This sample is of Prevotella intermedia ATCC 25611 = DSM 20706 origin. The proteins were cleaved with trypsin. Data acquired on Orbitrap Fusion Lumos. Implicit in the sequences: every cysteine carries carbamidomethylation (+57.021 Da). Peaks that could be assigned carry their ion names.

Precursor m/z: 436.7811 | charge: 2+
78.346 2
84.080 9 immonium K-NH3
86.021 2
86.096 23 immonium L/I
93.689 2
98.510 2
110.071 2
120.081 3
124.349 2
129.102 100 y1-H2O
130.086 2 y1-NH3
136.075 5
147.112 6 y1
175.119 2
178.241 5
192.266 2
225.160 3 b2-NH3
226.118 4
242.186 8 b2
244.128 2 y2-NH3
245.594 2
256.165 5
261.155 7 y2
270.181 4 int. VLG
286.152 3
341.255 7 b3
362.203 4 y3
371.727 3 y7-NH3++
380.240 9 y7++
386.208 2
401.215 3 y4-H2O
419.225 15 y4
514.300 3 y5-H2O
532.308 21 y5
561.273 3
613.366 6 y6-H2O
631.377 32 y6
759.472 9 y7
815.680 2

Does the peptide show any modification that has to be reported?
No modifications to list.

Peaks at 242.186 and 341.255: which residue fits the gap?
The spacing comes out at 99.069. That corresponds to valine (V), residue mass 99.068.

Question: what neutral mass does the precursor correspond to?
871.548 Da, where the mass equals 2 times (m/z − 1.00728).

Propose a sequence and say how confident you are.
IKVLGTNK (high, 95%)

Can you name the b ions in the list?
b2 and b3.

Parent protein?
Peptidase (CUB97_09605, A0A2M8M370), residues 93 to 100; it is shared, with other genes numbering 8.

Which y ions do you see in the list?
y1, y2, y3, y4, y5, y6 and y7.

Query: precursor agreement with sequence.
We calculate m/z 436.7818, so the error is -1.7 ppm.